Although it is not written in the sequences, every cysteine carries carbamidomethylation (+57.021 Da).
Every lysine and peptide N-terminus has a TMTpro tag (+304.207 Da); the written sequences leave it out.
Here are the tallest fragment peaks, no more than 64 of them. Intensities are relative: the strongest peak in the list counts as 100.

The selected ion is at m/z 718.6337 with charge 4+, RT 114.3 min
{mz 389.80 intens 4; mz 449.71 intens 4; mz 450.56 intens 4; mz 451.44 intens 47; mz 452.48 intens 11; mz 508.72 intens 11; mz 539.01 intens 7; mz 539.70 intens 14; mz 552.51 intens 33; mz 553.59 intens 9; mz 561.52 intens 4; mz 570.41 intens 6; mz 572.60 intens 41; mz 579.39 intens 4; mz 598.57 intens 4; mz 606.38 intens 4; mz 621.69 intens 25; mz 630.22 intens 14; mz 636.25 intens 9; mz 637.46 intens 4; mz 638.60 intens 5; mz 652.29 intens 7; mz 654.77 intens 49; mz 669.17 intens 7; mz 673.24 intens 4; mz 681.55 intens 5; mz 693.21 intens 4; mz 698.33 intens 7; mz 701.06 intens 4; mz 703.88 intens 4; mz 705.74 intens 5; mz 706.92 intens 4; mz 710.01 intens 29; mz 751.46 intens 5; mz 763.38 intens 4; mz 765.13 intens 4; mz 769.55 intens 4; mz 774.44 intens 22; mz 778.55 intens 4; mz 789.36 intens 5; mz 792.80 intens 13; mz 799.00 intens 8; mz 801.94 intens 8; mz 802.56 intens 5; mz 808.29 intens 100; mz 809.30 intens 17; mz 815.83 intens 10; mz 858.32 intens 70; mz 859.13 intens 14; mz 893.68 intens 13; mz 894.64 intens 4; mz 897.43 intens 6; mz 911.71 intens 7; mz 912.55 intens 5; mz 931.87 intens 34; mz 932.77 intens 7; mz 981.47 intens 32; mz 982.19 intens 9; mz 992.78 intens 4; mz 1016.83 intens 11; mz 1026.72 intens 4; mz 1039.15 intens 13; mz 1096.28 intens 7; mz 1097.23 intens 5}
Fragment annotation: 808.29 -> b8 2+, 858.32 -> b9 2+, 451.44 -> y1, 572.60 -> b4 2+, 931.87 -> b10 2+, 552.51 -> y2, 981.47 -> b11 2+, 630.22 -> b5 2+, 452.48 -> y1 M+1, 508.72 -> b3 2+, 553.59 -> y2 M+1, 1096.28 -> b13 2+, 681.55 -> y3
ID: KFMQDPMEVFVDDETK
Reliability: 0.99
PTMs: only the fixed ones
Error: +1.4 ppm
Explained intensity: 49%
Organism: Homo sapiens
Residues whose order the peaks leave open: K1-M3, P6-E8

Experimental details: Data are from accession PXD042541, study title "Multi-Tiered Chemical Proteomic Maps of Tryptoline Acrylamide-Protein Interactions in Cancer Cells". Sample origin: Homo sapiens. Experimental condition: strain: Ramos; material: cells. Digestion: trypsin. Fragmentation by CID. MS2 resolution: low (0.5 m/z tolerance).